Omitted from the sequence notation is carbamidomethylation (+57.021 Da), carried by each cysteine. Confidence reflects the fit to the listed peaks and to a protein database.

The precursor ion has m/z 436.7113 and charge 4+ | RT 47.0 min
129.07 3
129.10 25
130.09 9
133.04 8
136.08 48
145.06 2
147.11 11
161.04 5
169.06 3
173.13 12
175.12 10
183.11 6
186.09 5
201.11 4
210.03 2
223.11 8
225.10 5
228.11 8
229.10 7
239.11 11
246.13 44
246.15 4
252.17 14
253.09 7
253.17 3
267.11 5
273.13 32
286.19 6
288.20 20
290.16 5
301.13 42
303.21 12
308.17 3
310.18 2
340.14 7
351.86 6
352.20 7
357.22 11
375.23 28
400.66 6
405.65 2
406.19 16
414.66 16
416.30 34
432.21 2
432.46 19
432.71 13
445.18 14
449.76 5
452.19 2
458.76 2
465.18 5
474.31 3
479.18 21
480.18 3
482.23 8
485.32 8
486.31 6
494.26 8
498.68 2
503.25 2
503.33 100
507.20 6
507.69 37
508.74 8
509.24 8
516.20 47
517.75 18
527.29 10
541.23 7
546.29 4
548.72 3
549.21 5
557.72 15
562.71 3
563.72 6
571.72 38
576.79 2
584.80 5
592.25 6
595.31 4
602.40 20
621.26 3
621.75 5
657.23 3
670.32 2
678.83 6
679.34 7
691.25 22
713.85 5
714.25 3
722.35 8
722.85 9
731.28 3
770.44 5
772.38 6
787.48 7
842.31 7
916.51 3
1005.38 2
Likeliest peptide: HYSGMDHEGQVSLRK
Confidence: near certain, 99%
Mods: none; Precursor error: +0.1 ppm; Matched intensity: 63%; Bonds covered: 13 of 14; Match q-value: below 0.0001; Source protein: Uncharacterized protein (NEMVEDRAFT_v1g243682, A7S917); Position in protein: 268-282; Taxon: Nematostella vectensis; Order not fixed by the main ion series: H1-Y2
Fragment ions: y4 at 503.33, Y immonium at 136.08, b2 at 301.13, b10^2 at 571.72, b9^2 at 507.69, y3 at 416.30, a2 at 273.13, y1-H2O at 129.10, b6 at 691.25, b8^2 at 479.18, y5 at 602.40, parent-NH3^4 at 432.46, b7^2 at 414.66, b4 at 445.18, y4^2 at 252.17, parent-NH3^4+i at 432.71, y2 at 303.21, int(HE-CO) at 239.11, y1 at 147.11, y6-NH3^2 at 357.22, y9^2 at 527.29, y13^2+i at 722.85, y1-NH3 at 130.09, y4-H2O at 485.32, y13^2 at 722.35, y12^2+i at 679.34, y9^3+i at 352.20, int(DH) at 253.09, y7 at 787.48, y9^3 at 351.86, y2-NH3 at 286.19, y4-NH3 at 486.31, y12^2 at 678.83, y8-H2O^2 at 449.76, int(GQ) at 186.09, int(HE) at 267.11, y10^2 at 584.80, y13-NH3^2 at 713.85, int(DH-CO) at 225.10, b10-H2O^2 at 562.71, b11^2 at 621.26, y8 at 916.51, y12-NH3^2 at 670.32, b9-H2O^2 at 498.68, b7-H2O^2 at 405.65, parent-H2O^4 at 432.21, int(SG) at 145.06, y8^2 at 458.76, int(HEGQ) at 452.19

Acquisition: Taxon: Nematostella vectensis. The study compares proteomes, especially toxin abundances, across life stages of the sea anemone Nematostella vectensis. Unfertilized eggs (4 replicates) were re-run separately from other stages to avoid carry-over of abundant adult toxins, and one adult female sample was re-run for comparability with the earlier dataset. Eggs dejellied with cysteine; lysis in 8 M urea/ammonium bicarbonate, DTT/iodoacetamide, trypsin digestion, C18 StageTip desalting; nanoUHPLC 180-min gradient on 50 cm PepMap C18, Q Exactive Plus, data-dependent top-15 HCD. Proteins were proteolysed with trypsin. How were the ions fragmented? By HCD.